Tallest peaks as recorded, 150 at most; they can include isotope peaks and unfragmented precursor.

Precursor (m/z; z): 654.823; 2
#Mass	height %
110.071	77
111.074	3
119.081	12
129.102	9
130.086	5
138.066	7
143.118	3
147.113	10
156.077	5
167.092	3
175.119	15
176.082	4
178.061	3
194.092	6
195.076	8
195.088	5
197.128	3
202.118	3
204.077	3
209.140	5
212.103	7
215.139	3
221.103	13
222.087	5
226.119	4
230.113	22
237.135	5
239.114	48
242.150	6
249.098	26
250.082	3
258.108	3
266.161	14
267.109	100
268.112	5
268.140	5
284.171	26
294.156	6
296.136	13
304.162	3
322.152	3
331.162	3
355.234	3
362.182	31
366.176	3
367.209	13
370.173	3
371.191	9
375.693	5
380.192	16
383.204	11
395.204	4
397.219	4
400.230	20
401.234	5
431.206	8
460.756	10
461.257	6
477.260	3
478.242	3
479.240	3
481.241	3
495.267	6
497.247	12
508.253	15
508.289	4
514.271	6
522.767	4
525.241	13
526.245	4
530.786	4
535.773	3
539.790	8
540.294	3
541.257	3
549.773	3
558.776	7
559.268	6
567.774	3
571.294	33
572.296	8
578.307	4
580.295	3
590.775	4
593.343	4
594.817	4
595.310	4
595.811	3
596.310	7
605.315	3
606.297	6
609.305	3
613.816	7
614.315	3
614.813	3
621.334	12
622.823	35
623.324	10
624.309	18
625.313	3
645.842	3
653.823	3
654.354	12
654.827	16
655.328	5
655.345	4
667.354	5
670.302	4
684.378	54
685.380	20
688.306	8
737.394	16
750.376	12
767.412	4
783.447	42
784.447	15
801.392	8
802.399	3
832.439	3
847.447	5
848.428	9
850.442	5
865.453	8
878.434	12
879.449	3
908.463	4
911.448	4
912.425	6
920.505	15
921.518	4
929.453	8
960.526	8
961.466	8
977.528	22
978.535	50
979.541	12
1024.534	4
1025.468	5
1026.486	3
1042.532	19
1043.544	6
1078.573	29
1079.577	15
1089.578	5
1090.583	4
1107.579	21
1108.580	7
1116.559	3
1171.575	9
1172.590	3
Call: HELQLEQM[Oxidation]HK
Reliability: confident, 99%
Elemental formula: C55H89N17O18S
Theoretical neutral mass: 1307.6292 Da
Source protein: Serine/threonine-protein kinase 10 (STK10, O94804)
Organism: Homo sapiens
Precursor neutral mass: 1307.631 Da
Annotated peaks:
- 147.113: y1
- 284.171: y2
- 431.206: y3
- 559.268: y4
- 688.306: y5
- 801.392: y6
- 929.453: y7
- 1042.532: y8
- 1171.575: y9
- 267.109: b2
- 380.192: b3
- 508.253: b4
- 621.334: b5
- 750.376: b6
- 375.693: b6^2
- 878.434: b7
- 1025.468: b8
- 129.102: y1-18
- 130.086: y1-17
- 266.161: y2-18
- 367.209: y3-64
- 495.267: y4-64
- 541.257: y4-18
- 670.302: y5-18
- 865.453: y7-64
- 912.425: y7-17
- 978.535: y8-64
- 1107.579: y9-64
- 249.098: b2-18
- 362.182: b3-18
- 961.466: b8-64
- 239.114: a2
- 593.343: a5
- 850.442: a7
- 622.823: parent-64^2
- 355.234: int. LQL
- 371.191: int. ELQ
- 110.071: imm(H)
- 111.074: imm(H) isotope
- 268.112: b2 isotope
- 623.324: parent-64^2 isotope
- 802.399: y6 isotope
- 979.541: y8-64 isotope
- 1043.544: y8 isotope
- 1108.580: y9-64 isotope
Looks chimeric with: TQTGHVLGNPQR [z=2] - y1 175.119, b2 230.113, b3 331.162, y3 400.230, y4 514.271, b5 525.241, y5 571.294, b6 624.309, y6 684.378, b7 737.394, y7 783.447, b9 908.463, y8 920.505, y9 977.528, y10 1078.573

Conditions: The sample originates from Homo sapiens. Conditions of this sample: clinical group: histologically normal; time: adult; material: CD8+ T cells; extract: SDS-PAGE gel protein fractionation; method: gel fractionation, LTQ Orbitrap Elite; fraction: 06. Proteolytic enzyme: trypsin. Which fragmentation method? HCD.